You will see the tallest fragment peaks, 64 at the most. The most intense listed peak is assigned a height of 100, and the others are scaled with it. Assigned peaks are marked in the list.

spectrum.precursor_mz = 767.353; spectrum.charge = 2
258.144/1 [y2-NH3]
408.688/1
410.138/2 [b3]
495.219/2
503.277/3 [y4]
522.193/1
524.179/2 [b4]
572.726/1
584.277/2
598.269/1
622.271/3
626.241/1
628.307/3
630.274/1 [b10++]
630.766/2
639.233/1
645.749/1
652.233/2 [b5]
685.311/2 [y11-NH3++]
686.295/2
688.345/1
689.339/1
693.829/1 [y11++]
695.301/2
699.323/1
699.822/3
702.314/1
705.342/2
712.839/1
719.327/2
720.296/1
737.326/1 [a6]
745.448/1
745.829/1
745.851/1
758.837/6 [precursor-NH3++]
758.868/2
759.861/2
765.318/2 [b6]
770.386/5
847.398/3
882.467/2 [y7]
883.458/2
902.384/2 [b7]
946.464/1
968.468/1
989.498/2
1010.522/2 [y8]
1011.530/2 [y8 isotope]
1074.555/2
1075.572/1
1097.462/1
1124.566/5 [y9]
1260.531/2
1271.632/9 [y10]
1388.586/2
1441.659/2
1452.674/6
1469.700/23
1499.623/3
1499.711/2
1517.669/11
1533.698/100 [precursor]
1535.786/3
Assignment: M(ox)DFNQIHEEVQK (very strong, 99%)
PTMs: oxidation on M1; Formula: C65H100N18O23S; Calculated mass: 1532.6929 Da; Intensity explained: 56%; Bond coverage: 9 of 11; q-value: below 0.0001

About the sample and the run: The sample was digested using trypsin. These spectra were measured on timsTOF Pro.